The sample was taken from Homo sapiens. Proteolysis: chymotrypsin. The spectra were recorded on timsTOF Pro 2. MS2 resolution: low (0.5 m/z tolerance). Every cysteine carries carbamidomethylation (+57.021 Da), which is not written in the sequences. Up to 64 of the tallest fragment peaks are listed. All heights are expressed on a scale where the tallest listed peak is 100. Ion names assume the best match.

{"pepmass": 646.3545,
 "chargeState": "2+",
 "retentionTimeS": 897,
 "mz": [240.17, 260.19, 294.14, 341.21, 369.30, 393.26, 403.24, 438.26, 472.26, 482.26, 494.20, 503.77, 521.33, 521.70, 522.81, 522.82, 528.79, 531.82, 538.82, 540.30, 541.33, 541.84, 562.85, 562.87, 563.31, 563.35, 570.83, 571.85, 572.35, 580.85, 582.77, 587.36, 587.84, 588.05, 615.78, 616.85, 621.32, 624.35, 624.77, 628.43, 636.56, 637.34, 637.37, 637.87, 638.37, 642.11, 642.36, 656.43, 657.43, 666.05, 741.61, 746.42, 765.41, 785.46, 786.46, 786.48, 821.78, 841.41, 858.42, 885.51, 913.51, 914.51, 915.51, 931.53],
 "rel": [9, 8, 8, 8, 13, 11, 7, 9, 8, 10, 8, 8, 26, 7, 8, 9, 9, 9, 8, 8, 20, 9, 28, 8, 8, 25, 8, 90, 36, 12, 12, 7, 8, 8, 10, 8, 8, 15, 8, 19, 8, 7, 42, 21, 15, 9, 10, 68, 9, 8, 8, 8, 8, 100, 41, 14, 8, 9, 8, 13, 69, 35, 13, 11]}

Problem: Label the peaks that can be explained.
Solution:
a3 341.21
b3 369.30
b4-H2O 438.26
b10++ 571.85
y5 636.56
precursor-H2O++ 637.37
b6 656.43
b6 isotope 657.43
b7 785.46
b7 isotope 786.46
b8 913.51
b8 isotope 914.51

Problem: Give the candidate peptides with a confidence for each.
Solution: RVISSIEQKTM (confident)

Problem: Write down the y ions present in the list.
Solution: y5.